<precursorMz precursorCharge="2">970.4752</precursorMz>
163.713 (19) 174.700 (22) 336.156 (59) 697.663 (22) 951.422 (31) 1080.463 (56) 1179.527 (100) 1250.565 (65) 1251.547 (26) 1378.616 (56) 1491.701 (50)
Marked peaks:
- b3, 336.156
- y8, 951.422
- y9, 1080.463
- y10, 1179.527
- y11, 1250.565
- y12, 1378.616
- y13, 1491.701
Possible identities: {"TAYILQAVESAW[Dioxidation]EGVDR": "35%", "anything else": "65%"}

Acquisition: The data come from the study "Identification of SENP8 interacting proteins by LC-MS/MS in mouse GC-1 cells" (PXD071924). Species sampled: Mus musculus. Sample details: strain: GC-1 spermatogonial cell line; material: cell lysate; extract: anti-Flag immunoprecipitation, in-gel digest. Peptides were generated by digestion with trypsin. Instrument = Orbitrap Fusion Lumos. The software merged each recognised isotope cluster into one peak at charge 1.